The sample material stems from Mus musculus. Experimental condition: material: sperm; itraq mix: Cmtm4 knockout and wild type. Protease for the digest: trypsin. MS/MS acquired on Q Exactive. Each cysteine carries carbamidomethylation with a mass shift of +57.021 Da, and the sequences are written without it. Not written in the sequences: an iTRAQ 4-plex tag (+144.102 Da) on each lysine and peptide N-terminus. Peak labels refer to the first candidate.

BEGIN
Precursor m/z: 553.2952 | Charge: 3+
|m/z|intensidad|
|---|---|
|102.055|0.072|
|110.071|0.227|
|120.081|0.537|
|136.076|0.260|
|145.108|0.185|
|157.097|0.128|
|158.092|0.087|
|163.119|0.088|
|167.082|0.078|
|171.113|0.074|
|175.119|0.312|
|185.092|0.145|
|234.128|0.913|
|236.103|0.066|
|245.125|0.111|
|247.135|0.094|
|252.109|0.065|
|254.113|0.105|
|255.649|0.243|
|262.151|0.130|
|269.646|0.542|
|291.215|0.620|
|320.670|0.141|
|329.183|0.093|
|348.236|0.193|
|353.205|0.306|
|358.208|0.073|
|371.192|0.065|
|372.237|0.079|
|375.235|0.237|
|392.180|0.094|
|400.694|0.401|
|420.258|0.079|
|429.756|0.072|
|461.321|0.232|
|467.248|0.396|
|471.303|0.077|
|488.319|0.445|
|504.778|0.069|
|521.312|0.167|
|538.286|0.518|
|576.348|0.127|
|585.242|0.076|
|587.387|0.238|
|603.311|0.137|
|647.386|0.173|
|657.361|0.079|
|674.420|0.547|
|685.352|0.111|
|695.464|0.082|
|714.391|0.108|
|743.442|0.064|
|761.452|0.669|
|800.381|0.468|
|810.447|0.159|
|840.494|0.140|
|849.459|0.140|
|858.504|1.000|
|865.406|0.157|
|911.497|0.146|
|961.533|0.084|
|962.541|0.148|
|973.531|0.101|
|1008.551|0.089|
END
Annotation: 175.119: y1 +R, 262.151: y2 +S, 375.235: y3 +L, 488.319: y4 +L, 587.387: y5 +V, 674.420: y6 +S, 761.452: y7 +S, 858.504: y8 +P, 429.756: y8^2, 973.531: y9 +D, 353.205: b2 +AH, 467.248: b3 +N, 234.128: b3^2, 538.286: b4 +A, 269.646: b4^2, 685.352: b5 +F, 800.381: b6 +D, 400.694: b6^2, 158.092: y1-NH3, 245.125: y2-NH3, 358.208: y3-NH3, 743.442: y7-H2O, 840.494: y8-H2O, 392.180: b6-NH3^2, 657.361: a5, 157.097: internal PS-CO, 167.082: internal PS-H2O, 185.092: internal PS, 252.109: internal HN, 371.192: internal PSSV, 110.071: imm(H), 120.081: imm(F), 145.108: whole tag
ID: AHNAFDPSSVLLSR 0.99
Elemental formula: C70[13C]3H116N21[15N]O22
Theoretical neutral mass: 1656.8706 Da
Mass error: -4.1 ppm
Intensity explained: 68%
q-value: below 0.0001
Protein match: Lysosomal Pro-X carboxypeptidase (Prcp, Q7TMR0)
Stretches of unproven order: A1-H2